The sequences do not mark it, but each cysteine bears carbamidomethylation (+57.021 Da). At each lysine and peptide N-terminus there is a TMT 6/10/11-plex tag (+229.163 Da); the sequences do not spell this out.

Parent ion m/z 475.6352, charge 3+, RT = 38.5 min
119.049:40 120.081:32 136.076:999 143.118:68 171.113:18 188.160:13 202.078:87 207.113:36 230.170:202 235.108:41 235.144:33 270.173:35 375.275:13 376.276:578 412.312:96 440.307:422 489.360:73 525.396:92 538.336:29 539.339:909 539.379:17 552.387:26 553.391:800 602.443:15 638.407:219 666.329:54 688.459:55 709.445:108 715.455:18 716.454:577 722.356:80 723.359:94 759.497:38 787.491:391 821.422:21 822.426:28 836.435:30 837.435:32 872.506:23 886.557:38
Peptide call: PLIYAVYK
How sure: firm
Could also be: n/a
Mods: only the fixed ones
Formula: C65[13C]8H115N11[15N]2O15
Precursor error: -0.5 ppm
Bonds covered: 6 of 7
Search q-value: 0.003
Labelled peaks:
119.049 40 ?
120.081 32 ?
136.076 999 imm(Y)
143.118 68 int(AV-28)
171.113 18 int(AV)
188.160 13 ?
202.078 87 ?
207.113 36 int(YA-28)
230.170 202 whole tag
235.108 41 int(YA)
235.144 33 ?
270.173 35 y2^2+
375.275 13 ?
376.276 578 y1
412.312 96 a2
440.307 422 b2
489.360 73 ?
525.396 92 a3
538.336 29 ?
539.339 909 y2
539.379 17 ?
552.387 26 ?
553.391 800 b3
602.443 15 ?
638.407 219 y3
666.329 54 ?
688.459 55 a4
709.445 108 y4
715.455 18 ?
716.454 577 b4
722.356 80 ?
723.359 94 ?
759.497 38 a5
787.491 391 b5
821.422 21 ?
822.426 28 ?
836.435 30 ?
837.435 32 ?
872.506 23 y5
886.557 38 b6

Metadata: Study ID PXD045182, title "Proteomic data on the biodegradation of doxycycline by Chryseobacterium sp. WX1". Taxon: Chryseobacterium sp. P567. Conditions of this sample: strain: WX1; material: cells; time: 24 h; medium: doxycycline degradation medium. The proteins underwent trypsin digestion. Instrument = Orbitrap Exploris 480; fragmentation = HCD.